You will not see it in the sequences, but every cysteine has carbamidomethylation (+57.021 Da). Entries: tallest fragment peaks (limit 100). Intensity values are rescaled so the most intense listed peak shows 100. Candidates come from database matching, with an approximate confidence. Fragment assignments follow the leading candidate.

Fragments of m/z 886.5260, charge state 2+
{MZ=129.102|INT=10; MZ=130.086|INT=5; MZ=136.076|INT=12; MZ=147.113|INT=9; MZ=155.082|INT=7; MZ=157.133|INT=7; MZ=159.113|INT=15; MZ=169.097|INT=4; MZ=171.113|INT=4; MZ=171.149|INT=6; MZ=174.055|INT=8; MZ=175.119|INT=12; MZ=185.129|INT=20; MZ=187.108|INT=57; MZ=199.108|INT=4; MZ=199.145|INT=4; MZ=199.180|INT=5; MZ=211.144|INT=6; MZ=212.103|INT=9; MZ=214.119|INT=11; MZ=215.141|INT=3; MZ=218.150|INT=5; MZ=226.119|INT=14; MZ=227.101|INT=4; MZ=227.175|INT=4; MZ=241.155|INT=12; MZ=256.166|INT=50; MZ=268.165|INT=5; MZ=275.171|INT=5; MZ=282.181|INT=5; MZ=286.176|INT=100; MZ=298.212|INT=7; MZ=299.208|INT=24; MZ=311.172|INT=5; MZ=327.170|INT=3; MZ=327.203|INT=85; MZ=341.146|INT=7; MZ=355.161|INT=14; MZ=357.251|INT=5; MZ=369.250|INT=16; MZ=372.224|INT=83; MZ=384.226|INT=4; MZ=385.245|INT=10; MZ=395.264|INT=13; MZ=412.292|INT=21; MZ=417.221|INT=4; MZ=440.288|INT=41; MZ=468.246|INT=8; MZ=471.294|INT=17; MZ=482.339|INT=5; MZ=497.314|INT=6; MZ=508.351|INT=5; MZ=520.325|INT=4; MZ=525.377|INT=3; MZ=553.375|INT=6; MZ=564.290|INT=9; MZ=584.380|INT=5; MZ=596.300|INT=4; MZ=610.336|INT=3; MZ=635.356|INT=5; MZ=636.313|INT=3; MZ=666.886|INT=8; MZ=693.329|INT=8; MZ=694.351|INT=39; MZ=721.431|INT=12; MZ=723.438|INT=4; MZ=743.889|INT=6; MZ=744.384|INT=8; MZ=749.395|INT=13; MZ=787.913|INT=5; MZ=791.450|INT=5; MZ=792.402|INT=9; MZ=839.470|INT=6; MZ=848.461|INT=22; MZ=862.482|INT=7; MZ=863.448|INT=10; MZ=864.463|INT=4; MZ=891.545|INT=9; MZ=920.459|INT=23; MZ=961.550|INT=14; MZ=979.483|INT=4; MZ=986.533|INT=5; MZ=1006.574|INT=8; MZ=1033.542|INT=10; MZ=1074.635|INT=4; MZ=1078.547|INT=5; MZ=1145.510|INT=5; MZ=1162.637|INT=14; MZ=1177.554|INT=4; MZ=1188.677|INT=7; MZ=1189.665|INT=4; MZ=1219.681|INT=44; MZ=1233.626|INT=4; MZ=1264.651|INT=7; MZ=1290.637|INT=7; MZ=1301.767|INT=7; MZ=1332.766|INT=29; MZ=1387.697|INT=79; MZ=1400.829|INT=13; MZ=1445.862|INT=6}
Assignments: 147.11 is y1 +K, 218.15 is y2 +A, 275.17 is y3 +G, 372.22 is y4 +P, 471.29 is y5 +V, 584.38 is y6 +I, 721.43 is y7 +H, 891.55 is y9 +GI, 1006.57 is y10 +D, 1219.68 is y13 +GGV, 610.34 is y13^2, 1332.77 is y14 +L, 666.89 is y14^2, 1445.86 is y15 +I, 723.44 is y15^2, 185.13 is b2 +LA, 256.17 is b3 +A, 327.20 is b4 +A, 440.29 is b5 +I, 553.38 is b6 +L, 1188.68 is b13, 1301.77 is b14 +I, 1400.83 is b15 +V, 129.10 is y1-18, 130.09 is y1-17, 157.13 is a2, 299.21 is a4, 412.29 is a5, 525.38 is a6, 214.12 is internal-AAA, 226.12 is internal-PGA, 298.21 is internal-AIL, 369.25 is internal-AAIL
ID: LAAAILGGVDGIHIVPGAK
Probability: 99%
Lower-ranked matches: none close
Elemental formula: C81H138N22O22; Precursor error: +1.0 ppm; Matched intensity: 45%; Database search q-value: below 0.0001; Protein's organism: Ectocarpus siliculosus; Neutral mass: 1771.037 Da; Order not fixed by the main ion series: L1-A2, G7-V9, G11-I12

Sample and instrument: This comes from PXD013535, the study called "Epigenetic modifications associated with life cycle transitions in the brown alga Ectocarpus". This sample is of Ectocarpus siliculosus origin. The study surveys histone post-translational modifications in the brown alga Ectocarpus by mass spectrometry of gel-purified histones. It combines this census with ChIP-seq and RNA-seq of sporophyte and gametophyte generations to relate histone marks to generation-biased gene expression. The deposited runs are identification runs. Experimental condition: strain: Ec32; material: histones from isolated nuclei; extract: acid-extracted histones, SDS-PAGE gel band, protease digest. Proteins were cut into peptides with trypsin. Data were collected with HCD fragmentation on Q Exactive HF-X.